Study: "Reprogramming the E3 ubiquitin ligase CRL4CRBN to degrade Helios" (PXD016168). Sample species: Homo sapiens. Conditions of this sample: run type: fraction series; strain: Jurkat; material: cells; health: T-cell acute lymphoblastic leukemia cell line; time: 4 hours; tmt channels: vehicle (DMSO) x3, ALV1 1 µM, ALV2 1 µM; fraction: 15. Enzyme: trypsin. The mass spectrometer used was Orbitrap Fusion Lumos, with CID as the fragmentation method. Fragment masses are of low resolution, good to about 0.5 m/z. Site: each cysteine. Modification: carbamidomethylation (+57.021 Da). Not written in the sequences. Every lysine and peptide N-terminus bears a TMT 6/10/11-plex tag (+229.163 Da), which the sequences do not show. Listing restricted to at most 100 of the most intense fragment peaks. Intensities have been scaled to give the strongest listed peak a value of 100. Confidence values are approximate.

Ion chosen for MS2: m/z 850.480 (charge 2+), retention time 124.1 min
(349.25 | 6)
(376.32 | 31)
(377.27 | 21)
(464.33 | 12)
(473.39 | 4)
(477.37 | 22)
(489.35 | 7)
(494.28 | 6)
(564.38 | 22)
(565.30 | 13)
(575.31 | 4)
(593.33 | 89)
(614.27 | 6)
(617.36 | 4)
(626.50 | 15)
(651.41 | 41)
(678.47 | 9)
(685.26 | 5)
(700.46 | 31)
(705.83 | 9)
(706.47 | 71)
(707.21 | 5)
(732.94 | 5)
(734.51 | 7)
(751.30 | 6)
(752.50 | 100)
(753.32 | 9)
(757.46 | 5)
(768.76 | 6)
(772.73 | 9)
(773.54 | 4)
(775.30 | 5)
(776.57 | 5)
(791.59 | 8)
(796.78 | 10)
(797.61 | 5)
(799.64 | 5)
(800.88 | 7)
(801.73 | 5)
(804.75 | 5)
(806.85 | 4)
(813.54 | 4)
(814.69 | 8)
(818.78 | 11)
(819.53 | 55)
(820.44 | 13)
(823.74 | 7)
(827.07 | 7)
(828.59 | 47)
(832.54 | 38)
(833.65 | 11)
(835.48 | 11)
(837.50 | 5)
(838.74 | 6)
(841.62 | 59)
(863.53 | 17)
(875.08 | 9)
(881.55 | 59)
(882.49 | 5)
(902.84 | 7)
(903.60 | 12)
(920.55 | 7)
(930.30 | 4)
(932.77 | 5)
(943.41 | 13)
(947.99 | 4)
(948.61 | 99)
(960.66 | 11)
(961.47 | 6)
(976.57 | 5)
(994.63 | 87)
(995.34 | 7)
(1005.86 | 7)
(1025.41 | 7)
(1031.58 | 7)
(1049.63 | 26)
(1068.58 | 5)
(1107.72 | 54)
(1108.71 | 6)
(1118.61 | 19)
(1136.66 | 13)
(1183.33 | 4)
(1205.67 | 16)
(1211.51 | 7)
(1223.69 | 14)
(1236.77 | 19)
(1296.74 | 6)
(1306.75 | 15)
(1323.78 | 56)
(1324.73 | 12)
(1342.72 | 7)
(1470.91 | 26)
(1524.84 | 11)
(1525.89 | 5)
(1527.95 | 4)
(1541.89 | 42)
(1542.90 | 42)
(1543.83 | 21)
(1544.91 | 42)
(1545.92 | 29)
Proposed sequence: FSEILETSSTK (prob. 0.99)
Mods: only the fixed ones
Elemental formula: C70[13C]8H128N14[15N]2O25
Theoretical neutral mass: 1698.9446 Da
Share of listed intensity explained: 61%
Cleavages seen: 10 of 10
Observed mass: 1698.945 Da
Residues the ladder does not order: none
Interpreted peaks:
- 349.25: a1
- 376.32: y1
- 377.27: b1
- 464.33: b2
- 477.37: y2
- 564.38: y3
- 575.31: b3-H2O
- 593.33: b3
- 651.41: y4
- 678.47: a4
- 706.47: b4
- 734.51: y5-H2O
- 752.50: y5
- 753.32: y5 M+1
- 791.59: a5
- 819.53: b5
- 820.44: b5 M+1
- 841.62: p-H2O^2+
- 863.53: y6-H2O
- 881.55: y6
- 882.49: y6 M+1
- 920.55: a6
- 948.61: b6
- 976.57: y7-H2O
- 994.63: y7
- 1031.58: b7-H2O
- 1049.63: b7
- 1107.72: y8
- 1118.61: b8-H2O
- 1136.66: b8
- 1205.67: b9-H2O
- 1223.69: b9
- 1236.77: y9
- 1296.74: a10
- 1306.75: b10-H2O or y10-NH3
- 1323.78: y10